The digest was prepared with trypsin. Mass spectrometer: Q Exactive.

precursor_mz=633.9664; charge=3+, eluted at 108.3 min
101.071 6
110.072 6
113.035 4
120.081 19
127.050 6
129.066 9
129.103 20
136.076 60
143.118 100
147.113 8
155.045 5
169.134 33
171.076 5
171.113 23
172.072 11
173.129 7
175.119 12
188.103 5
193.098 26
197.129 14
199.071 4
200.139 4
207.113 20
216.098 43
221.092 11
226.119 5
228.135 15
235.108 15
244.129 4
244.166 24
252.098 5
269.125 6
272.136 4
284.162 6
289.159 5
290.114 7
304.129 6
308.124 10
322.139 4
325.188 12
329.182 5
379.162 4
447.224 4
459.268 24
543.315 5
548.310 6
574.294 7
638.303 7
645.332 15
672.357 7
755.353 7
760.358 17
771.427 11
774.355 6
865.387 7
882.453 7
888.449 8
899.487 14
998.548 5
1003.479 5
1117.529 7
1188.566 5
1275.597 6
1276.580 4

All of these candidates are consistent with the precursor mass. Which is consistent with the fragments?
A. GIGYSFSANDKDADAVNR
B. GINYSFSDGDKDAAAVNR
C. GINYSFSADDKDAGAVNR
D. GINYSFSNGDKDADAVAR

Result: A, GIGYSFSANDKDADAVNR. A count of matched b and y ions gives 16 for A, 5 for B, 5 for C and 3 for D.

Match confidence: 99%
Peaks accounted for:
a2: 143.118
immonium Y: 136.076
internal GY-CO: 193.098
y4: 459.268
b2: 171.113
internal SF-CO: 207.113
immonium F: 120.081
y7: 760.358
b3: 228.135
internal SF: 235.108
y6: 645.332
y1: 175.119
internal GY: 221.092
internal GYS: 308.124
y8: 888.449
y10: 1117.529
internal GYS-H2O: 290.114
y12(2+): 638.303
y16(2+): 865.387
y5: 574.294
y14(2+): 755.353
y12: 1275.597
internal SFS-H2O: 304.129
y11: 1188.566
y2: 289.159
y9: 1003.479
a3: 200.139
y2-NH3: 272.136
internal DK: 244.129
internal SFS: 322.139